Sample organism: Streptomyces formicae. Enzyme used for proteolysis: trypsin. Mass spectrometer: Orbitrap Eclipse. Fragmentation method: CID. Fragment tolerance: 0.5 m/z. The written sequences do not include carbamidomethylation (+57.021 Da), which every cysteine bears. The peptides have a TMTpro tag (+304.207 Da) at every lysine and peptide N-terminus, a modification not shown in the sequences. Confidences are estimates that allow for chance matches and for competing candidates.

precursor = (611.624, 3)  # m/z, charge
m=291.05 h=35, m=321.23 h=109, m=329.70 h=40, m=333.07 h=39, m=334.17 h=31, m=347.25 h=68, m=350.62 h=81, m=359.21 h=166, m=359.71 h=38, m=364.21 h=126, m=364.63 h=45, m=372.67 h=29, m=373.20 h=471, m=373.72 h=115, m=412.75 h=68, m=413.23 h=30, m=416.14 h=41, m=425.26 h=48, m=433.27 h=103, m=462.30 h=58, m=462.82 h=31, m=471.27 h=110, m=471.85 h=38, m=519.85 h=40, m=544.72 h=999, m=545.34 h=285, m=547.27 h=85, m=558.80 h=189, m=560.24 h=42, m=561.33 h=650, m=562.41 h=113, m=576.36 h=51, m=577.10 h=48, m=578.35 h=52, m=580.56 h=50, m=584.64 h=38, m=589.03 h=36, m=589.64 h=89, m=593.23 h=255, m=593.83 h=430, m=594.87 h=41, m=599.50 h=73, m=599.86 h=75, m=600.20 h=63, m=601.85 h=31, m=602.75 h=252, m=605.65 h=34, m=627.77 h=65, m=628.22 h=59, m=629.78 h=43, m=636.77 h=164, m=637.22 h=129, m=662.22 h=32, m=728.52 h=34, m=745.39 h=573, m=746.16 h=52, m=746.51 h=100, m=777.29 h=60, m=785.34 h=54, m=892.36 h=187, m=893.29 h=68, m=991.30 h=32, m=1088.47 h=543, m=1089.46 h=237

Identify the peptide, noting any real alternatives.
1) QQPSPVDDDGEDAR, probability 99%

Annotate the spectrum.
373.20 b4++, 433.27 b1+, 471.27 b6++, 544.72 y10++, 547.27 y5+, 561.33 b2+, 562.41 b2+ isotope, 636.77 y12++, 662.22 y6+, 745.39 b4+, 777.29 y7+, 892.36 y8+, 893.29 y8+ isotope, 991.30 y9+, 1088.47 y10+, 1089.46 y10+ isotope